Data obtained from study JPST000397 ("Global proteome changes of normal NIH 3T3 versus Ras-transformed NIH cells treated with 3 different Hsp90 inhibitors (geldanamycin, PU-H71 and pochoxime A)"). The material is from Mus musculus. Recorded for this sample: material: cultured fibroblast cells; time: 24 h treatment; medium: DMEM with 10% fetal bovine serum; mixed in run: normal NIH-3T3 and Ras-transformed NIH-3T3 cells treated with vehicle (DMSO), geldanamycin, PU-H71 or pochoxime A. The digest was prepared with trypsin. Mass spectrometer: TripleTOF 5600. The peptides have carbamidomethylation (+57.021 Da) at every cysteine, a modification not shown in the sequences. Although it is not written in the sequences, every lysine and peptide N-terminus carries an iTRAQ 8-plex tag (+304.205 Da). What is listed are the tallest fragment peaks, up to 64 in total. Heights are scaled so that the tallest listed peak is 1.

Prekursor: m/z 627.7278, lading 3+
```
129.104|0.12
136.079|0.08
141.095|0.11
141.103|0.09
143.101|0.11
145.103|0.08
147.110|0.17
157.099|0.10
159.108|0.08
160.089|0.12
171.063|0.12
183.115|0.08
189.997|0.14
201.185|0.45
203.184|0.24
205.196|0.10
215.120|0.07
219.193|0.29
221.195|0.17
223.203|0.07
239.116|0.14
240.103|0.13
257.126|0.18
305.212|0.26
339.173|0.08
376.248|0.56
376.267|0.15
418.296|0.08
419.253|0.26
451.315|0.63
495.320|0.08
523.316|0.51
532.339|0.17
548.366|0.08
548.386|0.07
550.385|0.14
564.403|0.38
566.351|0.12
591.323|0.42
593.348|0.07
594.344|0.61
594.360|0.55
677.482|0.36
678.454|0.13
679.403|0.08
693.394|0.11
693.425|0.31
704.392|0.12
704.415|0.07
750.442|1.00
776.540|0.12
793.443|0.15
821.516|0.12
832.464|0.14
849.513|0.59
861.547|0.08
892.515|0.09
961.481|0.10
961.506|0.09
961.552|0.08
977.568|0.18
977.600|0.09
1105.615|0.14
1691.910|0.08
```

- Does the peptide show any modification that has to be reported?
  No, none to report.

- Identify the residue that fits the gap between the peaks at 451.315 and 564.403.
  Taking the difference yields 113.088, in agreement with leucine or isoleucine (L/I), residue mass 113.084.

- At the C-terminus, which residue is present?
  K, that is, lysine.

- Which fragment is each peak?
  y1 = 451.315 | y2 = 564.403 | y3 = 677.482 | y4 = 776.540 | b1 = 376.248 | b2 = 523.316 | b3 = 594.360 | b4 = 693.425 | b5 = 750.442 | b6 = 849.513 | b7 = 977.568 | b8 = 1105.615 | a2 = 495.320 | a3 = 566.351 | a6 = 821.516 | int(QQ) = 257.126 | tag ion = 305.212

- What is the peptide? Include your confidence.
  AFAVGVQQVLLK (very strong, 99%)

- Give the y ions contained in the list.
  y1, y2, y3 and y4.

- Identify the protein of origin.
  Importin-7 (Ipo7, Q9EPL8), residues 295 to 306.

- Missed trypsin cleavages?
  Missed cleavages: none.

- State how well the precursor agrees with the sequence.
  theoretical_mz=627.7309; error=-4.9 ppm.